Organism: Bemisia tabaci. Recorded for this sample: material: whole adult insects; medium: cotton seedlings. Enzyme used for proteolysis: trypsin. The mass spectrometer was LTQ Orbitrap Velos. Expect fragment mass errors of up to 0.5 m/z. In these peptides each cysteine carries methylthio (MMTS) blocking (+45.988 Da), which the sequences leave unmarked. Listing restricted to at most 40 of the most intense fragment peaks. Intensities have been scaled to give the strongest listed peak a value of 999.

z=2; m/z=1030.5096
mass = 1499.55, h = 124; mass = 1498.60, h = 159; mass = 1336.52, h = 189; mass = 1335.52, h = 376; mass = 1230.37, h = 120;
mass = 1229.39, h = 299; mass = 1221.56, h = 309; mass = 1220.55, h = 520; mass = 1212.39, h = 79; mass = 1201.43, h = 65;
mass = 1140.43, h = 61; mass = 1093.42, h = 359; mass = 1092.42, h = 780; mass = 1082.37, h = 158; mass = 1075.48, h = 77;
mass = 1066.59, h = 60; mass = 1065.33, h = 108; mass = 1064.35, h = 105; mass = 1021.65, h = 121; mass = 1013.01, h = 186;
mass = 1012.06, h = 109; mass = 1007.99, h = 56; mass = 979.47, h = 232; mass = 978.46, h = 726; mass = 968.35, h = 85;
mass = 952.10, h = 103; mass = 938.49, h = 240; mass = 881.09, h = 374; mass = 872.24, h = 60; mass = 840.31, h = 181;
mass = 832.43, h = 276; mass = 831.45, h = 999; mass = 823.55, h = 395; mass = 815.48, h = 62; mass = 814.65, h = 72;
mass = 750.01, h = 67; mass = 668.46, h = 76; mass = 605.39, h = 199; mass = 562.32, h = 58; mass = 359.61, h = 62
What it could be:
  ALDDFYDKNFPEFVALR: 99%
Mods: none
Theoretical neutral mass: 2059.0051 Da
Protein: H(+)-transporting two-sector ATPase (BEMITA_LOCUS5274, A0A7S5HGG1)
Peak assignments: {"605.39": "y_5", "831.45": "y_7 +PE", "978.46": "y_8 +F", "1092.42": "y_9 +N", "1220.55": "y_10 +K", "1335.52": "y_11 +D", "668.46": "y_11++", "1498.60": "y_12 +Y", "750.01": "y_12++", "823.55": "y_13++ +F", "881.09": "y_14++ +D", "938.49": "y_15++ +D", "562.32": "b_5", "840.31": "b_7 +YD", "968.35": "b_8 +K", "1082.37": "b_9 +N", "1229.39": "b_10 +F", "1075.48": "y_9-NH3", "1064.35": "b_9-H2O", "1065.33": "b_9-NH3", "1212.39": "b_10-NH3", "1201.43": "a_10", "1021.65": "parent-H2O++", "832.43": "y_7 M+1", "979.47": "y_8 M+1", "1093.42": "y_9 M+1", "1221.56": "y_10 M+1", "1230.37": "b_10 M+1", "1336.52": "y_11 M+1", "1499.55": "y_12 M+1"}